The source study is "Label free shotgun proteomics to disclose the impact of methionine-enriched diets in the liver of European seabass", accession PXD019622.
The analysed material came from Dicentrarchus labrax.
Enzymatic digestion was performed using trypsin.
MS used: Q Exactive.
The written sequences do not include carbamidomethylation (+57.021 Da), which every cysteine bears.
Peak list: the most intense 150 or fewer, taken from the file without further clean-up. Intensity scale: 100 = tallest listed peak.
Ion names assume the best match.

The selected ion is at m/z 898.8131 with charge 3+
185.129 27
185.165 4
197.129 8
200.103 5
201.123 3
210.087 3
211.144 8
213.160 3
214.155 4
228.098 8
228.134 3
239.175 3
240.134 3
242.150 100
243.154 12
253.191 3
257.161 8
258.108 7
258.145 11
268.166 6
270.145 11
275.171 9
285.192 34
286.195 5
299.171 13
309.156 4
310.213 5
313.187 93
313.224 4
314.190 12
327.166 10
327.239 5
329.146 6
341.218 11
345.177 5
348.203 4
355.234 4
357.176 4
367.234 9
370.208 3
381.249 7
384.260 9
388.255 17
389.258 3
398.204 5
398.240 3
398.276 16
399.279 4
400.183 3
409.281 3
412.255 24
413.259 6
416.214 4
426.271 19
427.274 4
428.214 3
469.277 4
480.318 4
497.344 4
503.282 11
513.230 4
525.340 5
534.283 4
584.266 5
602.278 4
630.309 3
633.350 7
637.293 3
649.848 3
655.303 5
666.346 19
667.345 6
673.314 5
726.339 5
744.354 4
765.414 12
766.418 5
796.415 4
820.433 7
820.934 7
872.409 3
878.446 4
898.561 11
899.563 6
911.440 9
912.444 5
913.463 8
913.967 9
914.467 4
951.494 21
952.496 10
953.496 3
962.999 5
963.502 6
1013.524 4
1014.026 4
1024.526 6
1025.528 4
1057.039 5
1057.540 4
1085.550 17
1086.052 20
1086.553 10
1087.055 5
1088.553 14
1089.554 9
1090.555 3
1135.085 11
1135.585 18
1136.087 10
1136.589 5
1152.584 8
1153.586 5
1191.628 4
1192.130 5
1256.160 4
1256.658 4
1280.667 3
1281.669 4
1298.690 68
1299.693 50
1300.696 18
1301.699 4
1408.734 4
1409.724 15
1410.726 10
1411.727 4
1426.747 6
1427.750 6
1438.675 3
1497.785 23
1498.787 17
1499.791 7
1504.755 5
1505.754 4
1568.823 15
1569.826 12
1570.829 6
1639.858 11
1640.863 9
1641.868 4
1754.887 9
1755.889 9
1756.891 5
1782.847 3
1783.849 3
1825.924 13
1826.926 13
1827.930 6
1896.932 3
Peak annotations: 275.171 y2, 388.255 y3, 503.282 y4, 666.346 y5, 765.414 y6, 951.494 y7, 1088.553 y8, 1298.690 y10, 649.848 y10^2+, 1426.747 y11, 1497.785 y12, 1568.823 y13, 1639.858 y14, 820.433 y14^2+, 1754.887 y15, 1825.924 y16, 913.463 y16^2+, 962.999 y17^2+, 1013.524 y18^2+, 1057.039 y19^2+, 1085.550 y20^2+, 1135.085 y21^2+, 1191.628 y22^2+, 185.129 b2, 242.150 b3, 313.187 b4, 426.271 b5, 525.340 b6, 257.161 y2-H2O, 258.145 y2-NH3, 1280.667 y10-H2O, 1281.669 y10-NH3, 1408.734 y11-H2O, 1409.724 y11-NH3, 214.155 a3, 285.192 a4, 398.276 a5, 497.344 a6, 185.165 internal IV-CO, 200.103 internal AQ, 201.123 internal TV, 211.144 internal PL, 213.160 internal IV, 258.108 internal ADA, 329.146 internal ADAA, 341.218 internal GAIV, 345.177 internal VGST, 348.203 internal PLH, 355.234 internal IGAI, 357.176 internal DLQ, 534.283 internal PLHW, 633.350 internal PLHWV, 796.415 internal PLHWVY, 243.154 b3 isotope, 286.195 a4 isotope, 314.190 b4 isotope, 389.258 y3 isotope, 399.279 a5 isotope, 427.274 b5 isotope, 667.345 y5 isotope, 766.418 y6 isotope, 820.934 y14^2+ isotope, 913.967 y16^2+ isotope, 914.467 y16^2+ 2nd isotope, 952.496 y7 isotope, 953.496 y7 2nd isotope, 963.502 y17^2+ isotope, 1014.026 y18^2+ isotope, 1057.540 y19^2+ isotope, 1086.052 y20^2+ isotope, 1086.553 y20^2+ 2nd isotope, 1087.055 y20^2+ 3rd isotope, 1089.554 y8 isotope, 1090.555 y8 2nd isotope, 1135.585 y21^2+ isotope, 1136.087 y21^2+ 2nd isotope, 1136.589 y21^2+ 3rd isotope, 1192.130 y22^2+ isotope, 1299.693 y10 isotope, 1300.696 y10 2nd isotope, 1301.699 y10 3rd isotope, 1410.726 y11-NH3 isotope, 1411.727 y11-NH3 2nd isotope, 1427.750 y11 isotope, 1498.787 y12 isotope, 1499.791 y12 2nd isotope, 1569.826 y13 isotope, 1570.829 y13 2nd isotope, 1640.863 y14 isotope, 1641.868 y14 2nd isotope, 1755.889 y15 isotope, 1756.891 y15 2nd isotope, 1826.926 y16 isotope, 1827.930 y16 2nd isotope
Assignment: AIGAIVGSTVADAAAQPLHWVYDLQK
Probability correct: 99%
Mods: none
Molecular formula: C123H192N32O36
Precursor mass error: -0.1 ppm
Explained intensity: 78%
Protein: Crystallin J1C (A0A8C4I4B9)
Position in protein: 9-34
Precursor neutral mass: 2693.417 Da